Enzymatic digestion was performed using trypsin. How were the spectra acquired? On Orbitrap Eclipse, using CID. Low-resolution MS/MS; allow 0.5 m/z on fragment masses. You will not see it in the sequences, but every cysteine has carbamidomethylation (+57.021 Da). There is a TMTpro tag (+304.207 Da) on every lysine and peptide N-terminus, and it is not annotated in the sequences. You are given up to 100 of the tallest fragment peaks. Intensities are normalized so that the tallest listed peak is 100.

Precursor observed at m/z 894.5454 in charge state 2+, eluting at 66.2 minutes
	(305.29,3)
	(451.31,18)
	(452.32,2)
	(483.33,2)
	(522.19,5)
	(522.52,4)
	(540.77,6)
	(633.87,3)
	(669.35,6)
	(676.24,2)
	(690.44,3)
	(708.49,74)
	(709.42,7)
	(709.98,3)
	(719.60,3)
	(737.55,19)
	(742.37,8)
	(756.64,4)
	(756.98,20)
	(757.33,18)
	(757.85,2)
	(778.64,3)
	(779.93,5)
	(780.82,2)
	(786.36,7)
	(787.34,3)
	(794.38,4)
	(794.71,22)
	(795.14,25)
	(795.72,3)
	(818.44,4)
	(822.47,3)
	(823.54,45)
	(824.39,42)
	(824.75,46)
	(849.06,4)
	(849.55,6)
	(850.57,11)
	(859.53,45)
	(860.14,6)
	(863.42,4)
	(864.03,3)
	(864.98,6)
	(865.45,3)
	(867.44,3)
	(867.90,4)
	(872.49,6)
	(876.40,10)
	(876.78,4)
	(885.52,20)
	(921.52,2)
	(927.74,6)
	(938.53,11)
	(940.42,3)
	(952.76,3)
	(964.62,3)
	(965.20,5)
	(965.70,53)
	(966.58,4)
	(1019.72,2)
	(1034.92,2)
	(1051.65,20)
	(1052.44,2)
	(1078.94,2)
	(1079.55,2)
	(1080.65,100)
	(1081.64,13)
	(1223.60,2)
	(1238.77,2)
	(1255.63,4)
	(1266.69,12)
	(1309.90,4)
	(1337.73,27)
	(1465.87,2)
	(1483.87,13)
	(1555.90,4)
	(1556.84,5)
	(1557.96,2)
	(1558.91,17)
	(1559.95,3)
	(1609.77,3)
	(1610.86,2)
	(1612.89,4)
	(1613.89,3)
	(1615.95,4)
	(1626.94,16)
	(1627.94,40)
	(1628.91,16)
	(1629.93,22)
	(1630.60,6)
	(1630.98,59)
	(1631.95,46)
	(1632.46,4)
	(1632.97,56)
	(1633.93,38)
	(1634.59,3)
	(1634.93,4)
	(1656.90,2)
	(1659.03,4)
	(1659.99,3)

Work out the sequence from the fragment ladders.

The precursor is at m/z 894.5454, its charge is 2+, and its neutral mass is 1787.076 Da.

y-ion ladder, read starting at the C-terminus, from H2O plus a proton (19.018):
y1 451.31: +432.29 = K(+304.21)
y2 522.52: +71.21 = A
y3 708.49: +185.97 = W
y4 823.54: +115.05 = D
y5 938.53: +114.99 = D
y6 1051.65: +113.12 = L/I
Step from the last y ion to MH+: 736.43 = K(+304.21) with the terminal +304.21

The b series is read from the N-terminus and starts from a proton (1.007):
b1 737.55: +736.54 = K(+304.21) with the terminal +304.21
b2 850.57: +113.02 = L/I
b3 965.70: +115.13 = D
b4 1080.65: +114.95 = D
b5 1266.69: +186.04 = W
b6 1337.73: +71.04 = A
End of the b ladder to MH+ - H2O: 432.34 = K(+304.21)

The peptide matched here is KLDDWAK; its mass is calculated as 1787.076 Da. Caveat: nothing in these steps tells L from I.

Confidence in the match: 99%
Annotated peaks: 451.31 y1, 522.52 y2, 708.49 y3, 823.54 y4, 938.53 y5, 1051.65 y6, 737.55 b1, 850.57 b2, 965.70 b3, 1080.65 b4, 1266.69 b5, 1337.73 b6, 690.44 y3-H2O, 921.52 y5-NH3, 1238.77 a5, 885.52 parent-H2O++, 452.32 y1 iso1, 709.42 y3 iso1, 966.58 b3 iso1, 1081.64 b4 iso1